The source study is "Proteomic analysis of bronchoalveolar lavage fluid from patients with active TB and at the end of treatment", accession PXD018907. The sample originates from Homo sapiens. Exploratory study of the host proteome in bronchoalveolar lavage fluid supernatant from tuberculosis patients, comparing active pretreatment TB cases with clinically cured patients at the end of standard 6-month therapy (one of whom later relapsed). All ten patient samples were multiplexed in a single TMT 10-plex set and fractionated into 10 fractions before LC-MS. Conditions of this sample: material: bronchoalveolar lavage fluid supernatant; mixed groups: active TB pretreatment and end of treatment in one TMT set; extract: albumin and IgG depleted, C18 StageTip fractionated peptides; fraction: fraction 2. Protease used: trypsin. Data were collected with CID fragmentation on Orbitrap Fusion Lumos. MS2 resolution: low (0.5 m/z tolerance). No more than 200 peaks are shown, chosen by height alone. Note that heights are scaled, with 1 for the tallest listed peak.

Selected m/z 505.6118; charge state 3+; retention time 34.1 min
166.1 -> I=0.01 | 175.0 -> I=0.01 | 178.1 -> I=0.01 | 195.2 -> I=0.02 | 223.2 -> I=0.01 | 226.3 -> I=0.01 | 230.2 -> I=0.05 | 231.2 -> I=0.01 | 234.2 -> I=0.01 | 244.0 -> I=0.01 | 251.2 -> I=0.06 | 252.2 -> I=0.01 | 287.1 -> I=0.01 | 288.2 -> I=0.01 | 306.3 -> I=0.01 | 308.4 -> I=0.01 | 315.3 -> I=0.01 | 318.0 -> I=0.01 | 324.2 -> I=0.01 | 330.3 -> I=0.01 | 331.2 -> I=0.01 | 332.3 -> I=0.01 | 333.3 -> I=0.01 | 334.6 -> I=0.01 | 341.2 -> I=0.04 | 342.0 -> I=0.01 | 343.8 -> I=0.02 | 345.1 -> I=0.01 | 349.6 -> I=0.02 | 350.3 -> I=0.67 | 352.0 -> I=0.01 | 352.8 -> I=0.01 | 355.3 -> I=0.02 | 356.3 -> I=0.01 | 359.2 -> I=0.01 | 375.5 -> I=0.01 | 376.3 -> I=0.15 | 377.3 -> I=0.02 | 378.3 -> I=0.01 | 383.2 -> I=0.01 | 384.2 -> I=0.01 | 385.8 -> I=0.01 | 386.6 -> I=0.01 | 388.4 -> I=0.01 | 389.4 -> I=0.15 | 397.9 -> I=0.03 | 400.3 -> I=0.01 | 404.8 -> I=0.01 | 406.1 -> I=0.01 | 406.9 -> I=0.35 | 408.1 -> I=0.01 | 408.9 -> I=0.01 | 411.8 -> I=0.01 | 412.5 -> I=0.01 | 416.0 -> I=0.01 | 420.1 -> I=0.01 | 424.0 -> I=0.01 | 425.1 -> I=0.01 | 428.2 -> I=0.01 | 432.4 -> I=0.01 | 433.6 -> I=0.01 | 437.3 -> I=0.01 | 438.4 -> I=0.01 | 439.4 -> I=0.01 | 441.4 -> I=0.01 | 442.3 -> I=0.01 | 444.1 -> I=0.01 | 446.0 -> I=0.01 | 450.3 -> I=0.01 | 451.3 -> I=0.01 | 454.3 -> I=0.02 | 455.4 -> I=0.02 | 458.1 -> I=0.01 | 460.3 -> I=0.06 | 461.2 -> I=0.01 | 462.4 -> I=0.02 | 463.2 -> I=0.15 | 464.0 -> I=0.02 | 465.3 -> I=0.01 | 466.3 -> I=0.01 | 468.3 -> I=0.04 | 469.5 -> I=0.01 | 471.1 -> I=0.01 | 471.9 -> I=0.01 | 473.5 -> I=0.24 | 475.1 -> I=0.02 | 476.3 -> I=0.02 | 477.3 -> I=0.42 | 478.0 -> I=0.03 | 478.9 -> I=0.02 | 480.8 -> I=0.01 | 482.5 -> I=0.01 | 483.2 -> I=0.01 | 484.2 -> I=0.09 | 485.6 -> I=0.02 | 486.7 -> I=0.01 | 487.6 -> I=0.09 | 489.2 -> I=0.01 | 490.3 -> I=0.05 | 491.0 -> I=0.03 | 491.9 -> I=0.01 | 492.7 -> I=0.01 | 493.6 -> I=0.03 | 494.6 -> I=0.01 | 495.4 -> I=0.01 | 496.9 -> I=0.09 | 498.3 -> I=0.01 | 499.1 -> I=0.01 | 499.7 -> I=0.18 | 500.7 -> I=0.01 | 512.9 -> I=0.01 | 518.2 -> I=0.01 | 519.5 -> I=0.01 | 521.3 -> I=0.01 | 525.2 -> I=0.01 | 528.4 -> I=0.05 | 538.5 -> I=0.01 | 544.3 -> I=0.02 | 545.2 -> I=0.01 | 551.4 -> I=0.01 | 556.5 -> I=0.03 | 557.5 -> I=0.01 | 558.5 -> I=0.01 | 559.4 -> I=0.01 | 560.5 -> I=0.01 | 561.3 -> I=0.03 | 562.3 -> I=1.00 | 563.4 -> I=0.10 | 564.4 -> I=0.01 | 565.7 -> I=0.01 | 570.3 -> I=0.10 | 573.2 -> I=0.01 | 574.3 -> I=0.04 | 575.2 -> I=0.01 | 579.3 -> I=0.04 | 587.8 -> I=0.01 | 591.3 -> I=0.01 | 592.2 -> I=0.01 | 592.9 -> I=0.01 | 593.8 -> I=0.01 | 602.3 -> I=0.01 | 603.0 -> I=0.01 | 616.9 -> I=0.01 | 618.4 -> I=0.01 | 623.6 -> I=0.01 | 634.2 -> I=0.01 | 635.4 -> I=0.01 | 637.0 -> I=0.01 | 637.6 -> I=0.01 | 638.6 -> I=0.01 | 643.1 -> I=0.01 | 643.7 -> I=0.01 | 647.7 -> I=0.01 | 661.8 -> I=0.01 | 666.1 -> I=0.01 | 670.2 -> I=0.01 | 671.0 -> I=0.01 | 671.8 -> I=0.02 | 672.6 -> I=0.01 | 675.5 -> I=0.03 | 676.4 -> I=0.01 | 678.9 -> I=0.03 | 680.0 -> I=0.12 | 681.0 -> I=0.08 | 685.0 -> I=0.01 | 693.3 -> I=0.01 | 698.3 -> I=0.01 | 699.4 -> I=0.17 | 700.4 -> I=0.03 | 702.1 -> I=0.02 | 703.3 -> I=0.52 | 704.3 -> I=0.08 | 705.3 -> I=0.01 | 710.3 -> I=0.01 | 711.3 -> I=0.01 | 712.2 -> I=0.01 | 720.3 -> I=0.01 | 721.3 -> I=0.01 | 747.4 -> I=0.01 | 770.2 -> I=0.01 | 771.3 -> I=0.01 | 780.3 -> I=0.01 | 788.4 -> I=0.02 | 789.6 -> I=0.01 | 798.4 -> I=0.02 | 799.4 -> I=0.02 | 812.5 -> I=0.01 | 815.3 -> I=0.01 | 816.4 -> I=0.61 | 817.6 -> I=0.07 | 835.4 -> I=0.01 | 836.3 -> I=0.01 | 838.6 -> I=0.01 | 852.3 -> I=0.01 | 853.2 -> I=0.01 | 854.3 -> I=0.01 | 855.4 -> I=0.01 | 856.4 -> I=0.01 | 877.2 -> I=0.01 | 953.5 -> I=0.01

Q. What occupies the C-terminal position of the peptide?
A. The residue is lysine (K).

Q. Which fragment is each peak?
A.
  376.3 y1
  562.3 y3
  699.4 y4
  350.3 y4²⁺
  406.9 y5²⁺
  528.4 y7²⁺
  460.3 b2
  574.3 b3
  703.3 b4
  816.4 b5
  477.3 b6²⁺
  570.3 b8²⁺
  341.2 y4-H2O²⁺
  397.9 y5-H2O²⁺
  468.3 b6-H2O²⁺
  496.9 b7-H2O²⁺
  561.3 b8-H2O²⁺
  499.7 precursor-H2O³⁺
  377.3 y1+i
  461.2 b2+i
  563.4 y3+i
  575.2 b3+i
  700.4 y4+i
  704.3 b4+i
  817.6 b5+i

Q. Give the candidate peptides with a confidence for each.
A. (tmt)-TENELHGEK(tmt) - 99%

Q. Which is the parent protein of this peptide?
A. Angiotensin-converting enzyme (ACE, P12821), residues 1210 to 1218.

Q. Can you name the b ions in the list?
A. b2, b3, b4, b5, b6 and b8.